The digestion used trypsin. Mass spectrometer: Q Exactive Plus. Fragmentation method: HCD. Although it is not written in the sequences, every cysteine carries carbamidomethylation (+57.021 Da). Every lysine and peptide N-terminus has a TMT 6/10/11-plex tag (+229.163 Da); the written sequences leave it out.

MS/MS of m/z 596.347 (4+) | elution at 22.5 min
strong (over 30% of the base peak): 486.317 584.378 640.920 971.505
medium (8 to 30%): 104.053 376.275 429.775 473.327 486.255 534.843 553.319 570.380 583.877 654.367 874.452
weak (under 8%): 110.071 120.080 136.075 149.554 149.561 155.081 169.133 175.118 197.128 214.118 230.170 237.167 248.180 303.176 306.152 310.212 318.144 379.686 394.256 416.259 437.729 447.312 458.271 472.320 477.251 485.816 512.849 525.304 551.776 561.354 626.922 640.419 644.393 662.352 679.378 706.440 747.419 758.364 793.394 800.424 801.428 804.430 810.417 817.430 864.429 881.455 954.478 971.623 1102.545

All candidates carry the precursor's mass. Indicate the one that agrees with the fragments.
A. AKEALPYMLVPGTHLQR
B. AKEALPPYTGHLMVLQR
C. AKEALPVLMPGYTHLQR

Candidate C: AKEALPVLMPGYTHLQR. Matches among the b and y ions: 10 for A, 8 for B and 20 for C.

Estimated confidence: 99%
Fragment ions: 104.053 is imm M; 110.071 is imm H; 136.075 is imm Y; 155.081 is int PG; 169.133 is int PV-28; 175.118 is y1; 197.128 is int PV; 230.170 is tag ion; 303.176 is y2; 310.212 is int LPV; 318.144 is int PGY; 394.256 is b3^2; 416.259 is y3; 429.775 is b4^2; 437.729 is y7^2; 477.251 is y8-18^2; 486.255 is y8^2; 486.317 is b5^2; 534.843 is b6^2; 551.776 is y9^2; 553.319 is y4; 584.378 is b7^2; 640.920 is b8^2; 654.367 is y5; 706.440 is b9^2; 817.430 is y6; 874.452 is y7; 954.478 is y8-17; 971.505 is y8; 971.623 is b5; 1102.545 is y9